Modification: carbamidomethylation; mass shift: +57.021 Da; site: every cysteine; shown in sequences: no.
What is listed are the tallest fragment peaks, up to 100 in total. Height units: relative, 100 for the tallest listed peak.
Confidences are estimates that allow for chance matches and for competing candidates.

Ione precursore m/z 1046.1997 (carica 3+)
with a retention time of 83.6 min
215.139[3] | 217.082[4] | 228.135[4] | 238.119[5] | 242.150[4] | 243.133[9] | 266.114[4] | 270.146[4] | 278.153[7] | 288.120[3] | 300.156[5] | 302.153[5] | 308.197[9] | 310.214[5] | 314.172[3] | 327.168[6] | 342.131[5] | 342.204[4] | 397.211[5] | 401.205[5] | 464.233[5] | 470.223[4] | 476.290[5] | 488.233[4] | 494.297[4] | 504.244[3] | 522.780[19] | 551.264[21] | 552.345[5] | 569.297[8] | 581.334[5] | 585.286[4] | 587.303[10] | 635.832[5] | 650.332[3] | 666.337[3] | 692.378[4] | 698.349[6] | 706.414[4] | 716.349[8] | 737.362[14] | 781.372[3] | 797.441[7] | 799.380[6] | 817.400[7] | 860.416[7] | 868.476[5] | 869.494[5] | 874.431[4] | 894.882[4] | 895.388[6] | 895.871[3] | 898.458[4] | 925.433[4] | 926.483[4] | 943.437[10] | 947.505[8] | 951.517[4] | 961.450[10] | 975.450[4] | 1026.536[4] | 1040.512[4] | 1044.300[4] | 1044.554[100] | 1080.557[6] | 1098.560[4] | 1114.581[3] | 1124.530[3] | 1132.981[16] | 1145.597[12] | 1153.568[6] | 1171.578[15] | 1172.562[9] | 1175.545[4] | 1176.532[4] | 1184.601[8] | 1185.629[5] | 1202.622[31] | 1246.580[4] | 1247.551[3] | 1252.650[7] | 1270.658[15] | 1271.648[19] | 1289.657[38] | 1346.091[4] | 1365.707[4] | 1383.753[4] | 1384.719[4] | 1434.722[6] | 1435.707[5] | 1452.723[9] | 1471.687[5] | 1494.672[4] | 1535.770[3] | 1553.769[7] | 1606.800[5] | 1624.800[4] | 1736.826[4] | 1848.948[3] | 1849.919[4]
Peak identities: {"278.153": "y2 +MK", "464.233": "y3 +W", "551.264": "y4 +S", "650.332": "y5 +V", "737.362": "y6 +S", "947.505": "y8 +PI", "1044.554": "y9 +P", "522.780": "y9++", "1145.597": "y10 +T", "1202.622": "y11 +G", "1289.657": "y12 +S", "1452.723": "y13 +Y", "1553.769": "y14 +T", "1624.800": "y15 +A", "300.156": "b3 +LAD", "401.205": "b4 +T", "488.233": "b5 +S", "587.303": "b6 +V", "716.349": "b7 +E", "817.400": "b8 +T", "961.450": "b10 +GS", "1171.578": "b12 +PI", "1270.658": "b13 +V", "1383.753": "b14 +L", "1026.536": "y9-H2O", "1184.601": "y11-H2O", "1271.648": "y12-H2O", "1434.722": "y13-H2O", "1435.707": "y13-NH3", "1535.770": "y14-H2O", "1606.800": "y15-H2O", "1736.826": "y16-NH3", "1848.948": "y17-H2O", "1849.919": "y17-NH3", "470.223": "b5-H2O", "569.297": "b6-H2O", "799.380": "b8-H2O", "943.437": "b10-H2O", "1153.568": "b12-H2O", "1252.650": "b13-H2O", "1365.707": "b14-H2O", "1040.512": "p-NH3+++", "215.139": "internal LE-CO", "217.082": "internal DT", "243.133": "internal LE", "288.120": "internal ADT", "308.197": "internal PPI", "310.214": "internal PIV", "314.172": "internal LEA", "342.204": "internal VLE", "494.297": "internal PPISV"}
Leading candidate: LADTSVETGSPIVLEATYSGTPPISVSWMK
How sure: secure, 99%
Mods: none
Chemical formula: C140H222N32O47S
Bond coverage: 23 of 29
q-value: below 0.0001
Protein: Titin (Ttn, A2ASS6)
Order not fixed by the main ion series: L1-D3, G9-S10, P11-I12, P23-I24, M29-K30

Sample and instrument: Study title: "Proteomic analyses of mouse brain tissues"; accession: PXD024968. The specimen is from Mus musculus. Digested with trypsin. The instrument in this experiment was Q Exactive HF; ions were fragmented by HCD.